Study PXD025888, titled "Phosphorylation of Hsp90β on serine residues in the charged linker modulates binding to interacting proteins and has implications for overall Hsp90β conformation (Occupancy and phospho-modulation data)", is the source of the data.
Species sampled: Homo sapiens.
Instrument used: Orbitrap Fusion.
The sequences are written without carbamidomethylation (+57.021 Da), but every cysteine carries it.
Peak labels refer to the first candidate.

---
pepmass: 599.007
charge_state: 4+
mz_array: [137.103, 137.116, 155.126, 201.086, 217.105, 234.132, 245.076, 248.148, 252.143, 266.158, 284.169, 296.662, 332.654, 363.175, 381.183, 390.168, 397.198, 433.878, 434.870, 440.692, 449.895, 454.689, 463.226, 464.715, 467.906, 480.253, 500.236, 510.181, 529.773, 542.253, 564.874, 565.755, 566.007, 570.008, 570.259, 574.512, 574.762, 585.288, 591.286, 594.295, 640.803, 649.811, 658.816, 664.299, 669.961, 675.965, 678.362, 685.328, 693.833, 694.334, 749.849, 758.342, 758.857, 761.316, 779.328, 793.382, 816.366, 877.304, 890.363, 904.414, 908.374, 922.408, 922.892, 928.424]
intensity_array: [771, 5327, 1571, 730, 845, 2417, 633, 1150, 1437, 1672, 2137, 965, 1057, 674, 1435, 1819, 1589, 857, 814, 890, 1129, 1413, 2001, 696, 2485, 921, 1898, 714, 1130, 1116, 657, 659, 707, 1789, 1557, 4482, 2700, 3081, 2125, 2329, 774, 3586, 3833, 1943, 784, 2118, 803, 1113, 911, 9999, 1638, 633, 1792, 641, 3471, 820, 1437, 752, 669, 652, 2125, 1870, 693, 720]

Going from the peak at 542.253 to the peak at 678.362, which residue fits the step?
The observed gap, 136.109, agrees with the residue mass of lysine (K) with a heavy SILAC label, 136.109.

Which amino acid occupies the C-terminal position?
The residue is lysine (K).

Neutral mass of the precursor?
2391.999 Da, i.e. (m/z − 1.00728) × 4.

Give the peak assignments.
y1 = 155.126, y2 = 284.169, y4 = 542.253, y5 = 678.362, y6 = 793.382, y6(2+) = 397.198, y8(2+) = 529.773, y9(2+) = 594.295, y10(2+) = 658.816, y11(2+) = 694.334, y11(3+) = 463.226, y12(2+) = 758.857, y13(2+) = 816.366, b2 = 252.143, b3 = 381.183, b4 = 480.253, b7 = 877.304, y1-H2O = 137.116, y2-H2O = 266.158, y7-H2O = 904.414, y9-H2O(2+) = 585.288, y10-H2O(2+) = 649.811, y11-H2O(2+) = 685.328, y12-H2O(2+) = 749.849, b2-H2O = 234.132, b3-H2O = 363.175, b6-H3PO4 = 664.299, b6-H3PO4(2+) = 332.654, b7-H3PO4 = 779.328, b7-H3PO4(2+) = 390.168, b8-H3PO4 = 908.374, b8-H3PO4(2+) = 454.689, p-H3PO4(4+) = 574.512, int(EA) = 201.086, int(DE) = 245.076, p-H3PO4(4+) M+1 = 574.762

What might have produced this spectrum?
DK(+8.01)EVS(+79.97)DDEAEEK(+8.01)EDK(+8.01)EEEK(+8.01)
Confidence: 0.99

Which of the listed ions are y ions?
y1, y2, y4, y5, y6, y8, y9, y10, y11, y12 and y13.